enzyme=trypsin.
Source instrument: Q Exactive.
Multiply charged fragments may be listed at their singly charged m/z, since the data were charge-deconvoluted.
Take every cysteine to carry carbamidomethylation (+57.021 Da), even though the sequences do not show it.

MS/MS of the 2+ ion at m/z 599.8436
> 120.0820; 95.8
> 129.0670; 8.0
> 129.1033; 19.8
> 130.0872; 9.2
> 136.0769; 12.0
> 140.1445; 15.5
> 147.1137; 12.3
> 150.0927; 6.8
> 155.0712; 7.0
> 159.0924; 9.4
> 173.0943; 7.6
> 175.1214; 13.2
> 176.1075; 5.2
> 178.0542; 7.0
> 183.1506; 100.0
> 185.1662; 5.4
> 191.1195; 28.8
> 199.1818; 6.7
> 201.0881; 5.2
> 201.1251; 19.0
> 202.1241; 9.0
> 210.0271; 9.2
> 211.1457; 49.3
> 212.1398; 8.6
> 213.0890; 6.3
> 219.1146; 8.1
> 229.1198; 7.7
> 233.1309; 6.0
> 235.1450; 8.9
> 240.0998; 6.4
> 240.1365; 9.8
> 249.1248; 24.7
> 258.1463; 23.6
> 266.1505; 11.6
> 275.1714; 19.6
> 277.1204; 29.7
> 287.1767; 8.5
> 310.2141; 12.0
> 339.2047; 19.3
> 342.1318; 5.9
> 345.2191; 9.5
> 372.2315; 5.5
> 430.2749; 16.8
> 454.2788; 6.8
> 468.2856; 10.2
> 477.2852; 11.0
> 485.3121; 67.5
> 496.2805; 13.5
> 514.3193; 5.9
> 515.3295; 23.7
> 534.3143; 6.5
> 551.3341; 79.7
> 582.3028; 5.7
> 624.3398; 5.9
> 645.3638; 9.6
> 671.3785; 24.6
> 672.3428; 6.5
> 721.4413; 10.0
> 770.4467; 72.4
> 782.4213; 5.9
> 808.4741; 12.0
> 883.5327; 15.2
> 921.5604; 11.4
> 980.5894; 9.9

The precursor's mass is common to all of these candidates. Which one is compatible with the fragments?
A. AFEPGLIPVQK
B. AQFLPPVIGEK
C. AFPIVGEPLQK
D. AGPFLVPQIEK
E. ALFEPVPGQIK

Candidate C, AFPIVGEPLQK.

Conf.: 99%
Assignments: {"imm. F": 120.0820, "y7": 770.4467, "y4": 485.3121, "a2": 191.1195, "y6": 671.3785, "y2-NH3": 258.1463, "y1-H2O": 129.1033, "y2": 275.1714, "PLQ internal": 339.2047, "y8": 883.5327, "PIVGE internal": 496.2805, "y1": 147.1137, "PIV internal": 310.2141, "y4-NH3": 468.2856, "y9": 980.5894, "y1-NH3": 130.0872, "b2": 219.1146}